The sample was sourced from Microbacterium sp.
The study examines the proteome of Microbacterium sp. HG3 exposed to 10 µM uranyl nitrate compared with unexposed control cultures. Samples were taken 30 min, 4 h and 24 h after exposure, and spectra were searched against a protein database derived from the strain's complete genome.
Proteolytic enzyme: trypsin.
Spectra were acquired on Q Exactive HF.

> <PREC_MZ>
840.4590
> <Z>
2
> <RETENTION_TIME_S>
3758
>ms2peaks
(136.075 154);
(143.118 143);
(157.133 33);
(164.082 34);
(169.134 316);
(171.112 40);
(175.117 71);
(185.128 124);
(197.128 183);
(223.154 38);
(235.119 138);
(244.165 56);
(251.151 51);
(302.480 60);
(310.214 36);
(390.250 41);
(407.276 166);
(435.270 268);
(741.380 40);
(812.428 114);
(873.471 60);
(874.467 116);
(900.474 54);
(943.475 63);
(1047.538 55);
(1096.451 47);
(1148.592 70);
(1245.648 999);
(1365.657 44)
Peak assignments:
175.117: y1
900.474: y8
1047.538: y9
1148.592: y10
1245.648: y11
185.128: b2
435.270: b4
1365.657: y12-NH3
157.133: a2
407.276: a4
223.154: internal-IH-CO
235.119: internal-HP
251.151: internal-IH
Candidates, best first:
* ALIHPTFGTPEEVLR | good
Molecular formula: C77H122N20O22; Calculated monoisotopic mass: 1678.9043 Da; Matched intensity: 58%; Precursor neutral mass: 1678.903 Da; Residues the ladder does not order: A1-L2, I3-H4, G8-L14